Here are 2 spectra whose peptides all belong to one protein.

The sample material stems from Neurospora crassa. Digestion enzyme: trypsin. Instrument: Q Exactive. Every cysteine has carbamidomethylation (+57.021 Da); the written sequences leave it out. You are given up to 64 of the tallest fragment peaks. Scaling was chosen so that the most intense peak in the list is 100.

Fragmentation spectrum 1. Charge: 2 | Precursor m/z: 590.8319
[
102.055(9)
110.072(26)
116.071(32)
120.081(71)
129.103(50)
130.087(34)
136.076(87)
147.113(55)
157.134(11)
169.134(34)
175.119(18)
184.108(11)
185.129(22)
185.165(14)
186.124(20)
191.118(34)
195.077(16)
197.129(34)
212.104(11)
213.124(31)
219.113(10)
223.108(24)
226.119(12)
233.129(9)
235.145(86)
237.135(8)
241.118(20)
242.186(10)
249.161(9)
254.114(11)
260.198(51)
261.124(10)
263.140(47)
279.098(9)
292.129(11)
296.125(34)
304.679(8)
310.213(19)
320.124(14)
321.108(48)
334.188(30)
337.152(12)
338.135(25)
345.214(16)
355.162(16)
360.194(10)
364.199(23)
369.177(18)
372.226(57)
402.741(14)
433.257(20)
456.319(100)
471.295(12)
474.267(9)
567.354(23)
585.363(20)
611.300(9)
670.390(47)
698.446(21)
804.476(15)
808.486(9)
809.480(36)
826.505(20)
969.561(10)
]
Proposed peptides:
* NPE[Methyl]QLEPVLK 90%
Assignments: 102.055 [immonium E] | 129.103 [y1-H2O] | 130.087 [y1-NH3] | 147.113 [y1] | 184.108 [a2] | 195.077 [b2-NH3] | 212.104 [b2] | 242.186 [y2-H2O] | 260.198 [y2] | 310.213 [internal-PVL] | 337.152 [b3-H2O] | 338.135 [b3-NH3] | 355.162 [b3] | 369.177 [internal-PE[Methyl]Q] | 456.319 [y4] | 567.354 [y5-H2O] | 585.363 [y5] | 698.446 [y6] | 809.480 [y7-NH3] | 826.505 [y7] | 969.561 [y8]

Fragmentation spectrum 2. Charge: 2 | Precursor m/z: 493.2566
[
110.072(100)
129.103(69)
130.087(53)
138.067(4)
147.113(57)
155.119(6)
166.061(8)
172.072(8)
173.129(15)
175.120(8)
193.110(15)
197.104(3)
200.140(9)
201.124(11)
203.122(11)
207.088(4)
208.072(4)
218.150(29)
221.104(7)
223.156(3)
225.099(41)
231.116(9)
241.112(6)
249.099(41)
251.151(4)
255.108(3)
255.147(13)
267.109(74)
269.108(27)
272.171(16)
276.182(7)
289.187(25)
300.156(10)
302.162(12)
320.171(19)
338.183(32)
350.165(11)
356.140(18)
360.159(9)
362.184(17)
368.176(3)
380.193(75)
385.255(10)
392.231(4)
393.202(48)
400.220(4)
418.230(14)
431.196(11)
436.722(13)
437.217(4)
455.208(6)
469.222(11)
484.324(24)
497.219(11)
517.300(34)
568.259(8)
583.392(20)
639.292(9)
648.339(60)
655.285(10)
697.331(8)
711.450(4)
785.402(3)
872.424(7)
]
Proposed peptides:
* LSHMVEAAK 99%
Assignments: 110.072 [immonium H] | 129.103 [y1-H2O] | 130.087 [y1-NH3] | 147.113 [y1] | 173.129 [a2] | 197.104 [internal-SH-CO] | 200.140 [y2-H2O] | 201.124 [b2] | 203.122 [internal-MV-CO] | 207.088 [internal-SH-H2O] | 218.150 [y2] | 225.099 [internal-SH] | 231.116 [internal-MV] | 241.112 [internal-HM-CO] | 269.108 [internal-HM] | 289.187 [y3] | 300.156 [internal-VEA] | 320.171 [b3-H2O] | 338.183 [b3] | 356.140 [internal-SHM] | 360.159 [internal-MVE] | 368.176 [internal-HMV] | 393.202 [y7++] | 400.220 [y4-H2O] | 418.230 [y4] | 431.196 [internal-MVEA] | 436.722 [y8++] | 455.208 [internal-SHMV] | 469.222 [b4] | 497.219 [internal-HMVE] | 517.300 [y5] | 648.339 [y6] | 697.331 [b6] | 785.402 [y7] | 872.424 [y8]

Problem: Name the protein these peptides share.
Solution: 5-methyltetrahydropteroyltriglutamate--homocysteine S-methyltransferase (met-8, Q1K5P6).

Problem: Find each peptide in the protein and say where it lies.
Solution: NPEQLEPVLK (274-283), LSHMVEAAK (751-759).

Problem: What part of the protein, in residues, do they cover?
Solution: Of 769 residues, they cover 19 (2%).